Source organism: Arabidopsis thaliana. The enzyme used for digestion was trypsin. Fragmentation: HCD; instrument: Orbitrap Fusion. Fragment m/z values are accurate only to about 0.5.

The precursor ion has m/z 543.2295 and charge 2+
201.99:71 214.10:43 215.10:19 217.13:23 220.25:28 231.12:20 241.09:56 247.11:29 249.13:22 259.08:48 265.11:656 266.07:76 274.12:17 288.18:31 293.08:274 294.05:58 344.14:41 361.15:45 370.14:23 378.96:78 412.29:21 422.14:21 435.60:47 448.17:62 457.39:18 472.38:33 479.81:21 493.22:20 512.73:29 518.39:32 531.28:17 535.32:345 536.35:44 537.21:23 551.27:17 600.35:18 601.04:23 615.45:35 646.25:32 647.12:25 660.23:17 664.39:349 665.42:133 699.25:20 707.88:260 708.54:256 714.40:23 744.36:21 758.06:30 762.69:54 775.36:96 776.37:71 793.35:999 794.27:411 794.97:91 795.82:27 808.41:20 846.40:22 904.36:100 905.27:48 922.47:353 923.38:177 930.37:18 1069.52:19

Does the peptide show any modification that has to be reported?
No modifications to list.

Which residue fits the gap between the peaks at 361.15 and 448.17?
Delta = 87.02; match: serine (S) (residue mass 87.03).

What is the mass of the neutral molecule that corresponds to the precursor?
1084.444 Da. Working: subtract the proton mass 1.00728 from the m/z, then multiply by 2.

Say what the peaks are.
m/z 265.11: a2
m/z 293.08: b2
m/z 344.14: y2-17
m/z 361.15: y2
m/z 422.14: b3
m/z 448.17: y3
m/z 535.32: y4
m/z 536.35: y4 iso1
m/z 551.27: b4
m/z 646.25: y5-18
m/z 664.39: y5
m/z 665.42: y5 iso1
m/z 775.36: y6-18
m/z 793.35: y6
m/z 794.27: y6 iso1
m/z 904.36: y7-18
m/z 905.27: y7-18 iso1
m/z 922.47: y7
m/z 923.38: y7 iso1

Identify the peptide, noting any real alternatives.
YEEESSWR (firm)